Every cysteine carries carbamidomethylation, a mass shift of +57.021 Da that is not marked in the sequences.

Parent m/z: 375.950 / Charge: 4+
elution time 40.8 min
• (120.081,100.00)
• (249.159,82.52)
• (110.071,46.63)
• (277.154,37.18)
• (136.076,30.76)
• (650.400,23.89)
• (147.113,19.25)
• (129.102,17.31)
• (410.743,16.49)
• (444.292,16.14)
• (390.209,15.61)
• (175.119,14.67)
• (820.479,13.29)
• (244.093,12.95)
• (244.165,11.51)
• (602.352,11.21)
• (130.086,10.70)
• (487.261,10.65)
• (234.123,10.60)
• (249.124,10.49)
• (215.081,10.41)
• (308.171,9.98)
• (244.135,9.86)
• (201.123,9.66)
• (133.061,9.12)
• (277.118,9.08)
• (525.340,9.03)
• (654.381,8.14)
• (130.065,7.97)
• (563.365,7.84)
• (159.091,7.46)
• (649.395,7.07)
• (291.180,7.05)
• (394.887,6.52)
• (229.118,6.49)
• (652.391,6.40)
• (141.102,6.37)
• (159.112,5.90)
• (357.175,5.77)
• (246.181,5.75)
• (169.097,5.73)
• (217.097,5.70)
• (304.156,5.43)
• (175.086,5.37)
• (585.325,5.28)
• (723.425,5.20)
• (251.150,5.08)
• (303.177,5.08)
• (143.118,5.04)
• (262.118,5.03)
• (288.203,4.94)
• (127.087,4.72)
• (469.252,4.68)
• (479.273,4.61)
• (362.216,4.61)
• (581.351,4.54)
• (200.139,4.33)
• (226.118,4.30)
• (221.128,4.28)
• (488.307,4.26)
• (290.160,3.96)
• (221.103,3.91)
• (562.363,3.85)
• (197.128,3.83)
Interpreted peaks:
175.12 → y1
288.20 → y2
444.29 → y4
581.35 → y5
291.18 → y5²⁺
652.39 → y6
723.43 → y7
362.22 → y7²⁺
820.48 → y8
410.74 → y8²⁺
479.27 → y9²⁺
394.89 → y11³⁺
262.12 → b2
234.12 → a2
110.07 → immonium H
120.08 → immonium F
Candidate peptides:
1) NFGPQHPAAHGVLR: confident
Formula: C67H101N23O17; Calculated mass: 1499.7746 Da; Source protein: NADH dehydrogenase [ubiquinone] iron-sulfur protein 2, mitochondrial (NDUFS2, P17694); Species: Bos taurus; Termini: one end was not made by the enzyme; Residues the ladder does not order: N1-F2, P4-Q5, G11-V12

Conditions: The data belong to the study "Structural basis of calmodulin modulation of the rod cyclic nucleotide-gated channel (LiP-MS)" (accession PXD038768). Sample origin: Bos taurus. Recorded for this sample: material: rod outer segment membranes. Enzyme: trypsin. MS2 spectra: HCD, acquired on Orbitrap Exploris 480.